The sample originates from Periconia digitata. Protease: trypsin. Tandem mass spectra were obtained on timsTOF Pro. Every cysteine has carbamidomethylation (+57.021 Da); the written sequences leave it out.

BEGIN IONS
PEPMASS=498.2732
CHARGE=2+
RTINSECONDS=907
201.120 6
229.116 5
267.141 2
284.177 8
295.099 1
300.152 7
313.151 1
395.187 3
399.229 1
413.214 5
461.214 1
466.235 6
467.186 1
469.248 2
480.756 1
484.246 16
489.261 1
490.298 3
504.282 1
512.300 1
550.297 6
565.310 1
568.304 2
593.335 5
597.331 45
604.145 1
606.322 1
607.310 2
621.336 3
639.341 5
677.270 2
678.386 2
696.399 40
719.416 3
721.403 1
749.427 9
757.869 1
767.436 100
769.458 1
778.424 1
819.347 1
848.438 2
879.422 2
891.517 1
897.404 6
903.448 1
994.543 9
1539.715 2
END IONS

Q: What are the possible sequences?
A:
* DIAVIAEHK | 99%

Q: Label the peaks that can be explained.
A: 767.436 [y7+], 597.331 [y5+], 696.399 [y6+], 484.246 [y4+], 749.427 [y7-H2O+], 284.177 [y2+], 300.152 [b3+], 201.120 [a2+], 466.235 [y4-H2O+], 413.214 [y3+], 229.116 [b2+], 678.386 [y6-H2O+], 267.141 [y2-NH3+], 399.229 [b4+], 512.300 [b5+]